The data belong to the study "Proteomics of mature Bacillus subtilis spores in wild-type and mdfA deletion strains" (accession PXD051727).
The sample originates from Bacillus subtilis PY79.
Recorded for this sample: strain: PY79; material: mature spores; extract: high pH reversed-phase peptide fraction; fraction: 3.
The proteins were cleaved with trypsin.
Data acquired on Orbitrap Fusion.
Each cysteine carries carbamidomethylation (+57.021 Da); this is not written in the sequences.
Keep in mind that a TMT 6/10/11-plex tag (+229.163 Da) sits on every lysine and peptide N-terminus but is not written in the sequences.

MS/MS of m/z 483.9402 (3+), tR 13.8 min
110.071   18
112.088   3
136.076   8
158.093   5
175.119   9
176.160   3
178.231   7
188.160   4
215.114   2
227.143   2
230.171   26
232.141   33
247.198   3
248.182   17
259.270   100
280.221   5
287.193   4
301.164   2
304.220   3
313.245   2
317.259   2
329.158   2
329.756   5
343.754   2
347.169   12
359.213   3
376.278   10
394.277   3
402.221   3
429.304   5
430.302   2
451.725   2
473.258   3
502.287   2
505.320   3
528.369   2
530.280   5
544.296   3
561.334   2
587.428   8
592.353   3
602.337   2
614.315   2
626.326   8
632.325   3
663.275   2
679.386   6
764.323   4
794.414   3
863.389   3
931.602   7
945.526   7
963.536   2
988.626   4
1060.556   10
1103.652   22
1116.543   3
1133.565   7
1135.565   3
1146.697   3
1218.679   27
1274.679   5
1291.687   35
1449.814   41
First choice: KVTGSGN[Deamidated]N[Deamidated]GR
Confidence: 99%
PTMs: deamidation on N7 and deamidation on N8 | Elemental formula: C54[13C]8H106N16[15N]2O21 | Backbone bonds with an ion: 8 of 9 | Source protein: Dihydrolipoyllysine-residue acetyltransferase component of pyruvate dehydrogenase complex (pdhC, P21883) | Location: 159-168 | Species: Bacillus subtilis | Measured neutral mass: 1448.799 Da | Stretches of unproven order: G4-S5
Ion assignments: immonium R-NH3 = 112.09, y1-NH3 = 158.09, y1 = 175.12, y2-NH3 = 215.11, cleaved tag = 230.17, y2 = 232.14, y3-H2O = 329.16, b2++ = 343.75, y3 = 347.17, b3++ = 394.28, b1 = 587.43, y7 = 663.28, y8 = 764.32, y9 = 863.39, b5 = 931.60, b6 = 988.63, b7 = 1103.65, b8 = 1218.68, precursor = 1449.81